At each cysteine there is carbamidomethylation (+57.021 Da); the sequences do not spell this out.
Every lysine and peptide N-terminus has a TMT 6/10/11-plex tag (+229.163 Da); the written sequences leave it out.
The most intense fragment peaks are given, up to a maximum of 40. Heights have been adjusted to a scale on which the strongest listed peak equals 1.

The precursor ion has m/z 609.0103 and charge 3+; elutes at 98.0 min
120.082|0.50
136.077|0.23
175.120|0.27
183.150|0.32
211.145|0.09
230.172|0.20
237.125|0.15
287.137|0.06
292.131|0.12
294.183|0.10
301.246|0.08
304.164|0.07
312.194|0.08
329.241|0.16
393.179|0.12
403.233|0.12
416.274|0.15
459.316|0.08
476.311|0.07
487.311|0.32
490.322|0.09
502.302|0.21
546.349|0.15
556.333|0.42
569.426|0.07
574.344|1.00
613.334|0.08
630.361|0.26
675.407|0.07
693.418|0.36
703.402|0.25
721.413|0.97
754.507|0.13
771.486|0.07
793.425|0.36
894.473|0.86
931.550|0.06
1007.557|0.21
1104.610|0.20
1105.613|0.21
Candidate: VSASFPITYQVVER
Estimated probability: 0.99
Chemical formula: C81[13C]4H134N19[15N]O24
Calculated monoisotopic mass: 1823.9984 Da
Intensity explained: 93%
Protein: Type IV pilus assembly PilZ (Dhaf_4131, B8FTP8)
Residues whose order the peaks leave open: none
Ion assignments:
120.082|0.50 [Imm-F]
136.077|0.23 [Imm-Y]
175.120|0.27 [y_1]
183.150|0.32 [PI-28 internal]
211.145|0.09 [PI internal]
230.172|0.20 [intact tag]
237.125|0.15 [?]
287.137|0.06 [y_2-17]
292.131|0.12 [YQ internal]
294.183|0.10 [PIT-18 internal]
301.246|0.08 [a_1]
304.164|0.07 [y_2]
312.194|0.08 [PIT internal]
329.241|0.16 [b_1]
393.179|0.12 [TYQ internal]
403.233|0.12 [y_3]
416.274|0.15 [b_2]
459.316|0.08 [a_3]
476.311|0.07 [?]
487.311|0.32 [b_3]
490.322|0.09 [?]
502.302|0.21 [y_4]
546.349|0.15 [a_4]
556.333|0.42 [b_4-18]
569.426|0.07 [?]
574.344|1.00 [b_4]
613.334|0.08 [y_5-17]
630.361|0.26 [y_5]
675.407|0.07 [?]
693.418|0.36 [a_5]
703.402|0.25 [b_5-18]
721.413|0.97 [b_5]
754.507|0.13 [?]
771.486|0.07 [?]
793.425|0.36 [y_6]
894.473|0.86 [y_7]
931.550|0.06 [b_7]
1007.557|0.21 [y_8]
1104.610|0.20 [y_9]
1105.613|0.21 [y_9 isotope]

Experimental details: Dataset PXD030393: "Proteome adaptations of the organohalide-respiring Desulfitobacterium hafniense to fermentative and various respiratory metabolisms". The sample comes from Desulfitobacterium hafniense DCB-2. Sample details: strain: DCB-2; material: cells; extract: OFF-Gel peptide fraction; fraction: 07. Digestion of the proteins employed trypsin. The instrument in this experiment was Orbitrap Fusion Lumos; ions were fragmented by HCD.